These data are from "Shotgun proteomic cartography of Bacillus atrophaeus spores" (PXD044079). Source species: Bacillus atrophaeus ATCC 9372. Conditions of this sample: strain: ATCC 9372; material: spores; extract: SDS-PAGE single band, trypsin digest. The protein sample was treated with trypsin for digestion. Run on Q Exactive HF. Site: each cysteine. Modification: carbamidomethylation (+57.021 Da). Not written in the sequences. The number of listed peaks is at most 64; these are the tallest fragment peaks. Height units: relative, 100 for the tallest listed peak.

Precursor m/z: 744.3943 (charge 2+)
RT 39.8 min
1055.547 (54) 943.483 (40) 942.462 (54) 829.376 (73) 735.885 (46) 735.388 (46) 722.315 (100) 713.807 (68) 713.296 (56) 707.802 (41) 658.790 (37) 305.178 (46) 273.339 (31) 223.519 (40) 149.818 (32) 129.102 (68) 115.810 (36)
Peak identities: 305.178 = y3; 829.376 = b8; 942.462 = b9; 1055.547 = b10; 129.102 = y1-H2O; 735.388 = precursor-H2O²⁺; 735.885 = precursor-NH3²⁺
Leading candidate: ERQGTAADIIQTGK
Assignment confidence: good, 90%
Modifications: none | Precursor mass error: +0.1 ppm | Explained intensity: 44% | Bond coverage: 4 of 13 | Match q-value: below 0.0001 | Organism: Bacillus atrophaeus | Observed mass: 1486.774 Da | Order not fixed by the main ion series: E1-D8, T12-K14